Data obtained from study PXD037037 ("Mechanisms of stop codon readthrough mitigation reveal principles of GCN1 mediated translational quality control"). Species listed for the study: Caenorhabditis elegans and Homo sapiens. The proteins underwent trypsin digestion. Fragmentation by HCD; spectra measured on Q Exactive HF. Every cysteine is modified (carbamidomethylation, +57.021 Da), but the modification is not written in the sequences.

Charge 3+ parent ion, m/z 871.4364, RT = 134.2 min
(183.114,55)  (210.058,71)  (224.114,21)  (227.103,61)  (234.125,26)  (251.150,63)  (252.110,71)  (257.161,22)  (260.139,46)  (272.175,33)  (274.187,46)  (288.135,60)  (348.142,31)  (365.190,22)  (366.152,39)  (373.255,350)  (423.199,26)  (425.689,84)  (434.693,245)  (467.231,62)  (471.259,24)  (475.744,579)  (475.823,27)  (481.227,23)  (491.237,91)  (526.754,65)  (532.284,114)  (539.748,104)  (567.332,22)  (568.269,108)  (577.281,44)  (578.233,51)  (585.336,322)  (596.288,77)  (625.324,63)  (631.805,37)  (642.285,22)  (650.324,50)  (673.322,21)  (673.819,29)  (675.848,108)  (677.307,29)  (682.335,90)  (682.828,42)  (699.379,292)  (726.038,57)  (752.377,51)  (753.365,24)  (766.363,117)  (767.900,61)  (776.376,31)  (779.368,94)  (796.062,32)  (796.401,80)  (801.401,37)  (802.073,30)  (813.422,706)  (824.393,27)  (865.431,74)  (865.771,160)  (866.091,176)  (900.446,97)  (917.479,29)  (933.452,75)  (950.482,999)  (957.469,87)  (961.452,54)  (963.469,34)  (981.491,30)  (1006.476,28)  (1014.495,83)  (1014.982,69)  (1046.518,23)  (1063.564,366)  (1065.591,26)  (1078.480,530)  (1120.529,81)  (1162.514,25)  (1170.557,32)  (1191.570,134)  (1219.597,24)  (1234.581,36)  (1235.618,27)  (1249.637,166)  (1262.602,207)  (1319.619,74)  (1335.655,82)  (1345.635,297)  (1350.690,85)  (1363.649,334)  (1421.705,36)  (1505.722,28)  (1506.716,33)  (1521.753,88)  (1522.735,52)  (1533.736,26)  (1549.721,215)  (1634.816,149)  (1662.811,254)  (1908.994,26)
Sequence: [-17.0265]-QVPEGREPSDLATWIHNNPDVVR
Conf.: 0.99
Theoretical neutral mass: 2611.2779 Da | Precursor error: +3.6 ppm | Intensity explained: 80% | Cleavages seen: 16 of 22 | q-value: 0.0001 | Organism: Caenorhabditis elegans | Observed mass: 2611.287 Da | Stretches of unproven order: Q1-V2, P3-R6, P8-S9, P19-D20
Ion assignments: 183.114 is a2; 224.114 is int HN-CO; 227.103 is int PE; 251.150 is int IH; 252.110 is int HN; 257.161 is y2-NH3; 260.139 is int TW-CO; 274.187 is y2; 288.135 is int TW; 366.152 is int HNN; 373.255 is y3; 467.231 is y8-NH3++; 471.259 is y4-NH3; 475.744 is y8++; 532.284 is y9++; 539.748 is b10++; 567.332 is y5-H2O; 585.336 is y5; 596.288 is b11++; 625.324 is y10++; 631.805 is b12++; 650.324 is b6; 673.322 is b13-H2O++; 673.819 is b13-NH3++; 675.848 is y11++; 682.335 is b13++; 699.379 is y6; 766.363 is b14-H2O++; 767.900 is y13++; 779.368 is b7; 796.401 is y7-NH3; 801.401 is y21+++; 813.422 is y7; 865.431 is prec-H2O+++; 865.771 is prec-NH3+++; 900.446 is b16++; 917.479 is y16++; 933.452 is y8-NH3; 950.482 is y8; 957.469 is b17++; 963.469 is b9; 1014.495 is b18++; 1046.518 is y9-NH3; 1063.564 is y9; 1078.480 is b10; 1120.529 is b20++; 1191.570 is b11; 1219.597 is b22++; 1249.637 is y10; 1262.602 is b12; 1335.655 is a13; 1345.635 is b13-H2O; 1350.690 is y11; 1363.649 is b13; 1421.705 is y12; 1549.721 is b14; 1634.816 is a15; 1662.811 is b15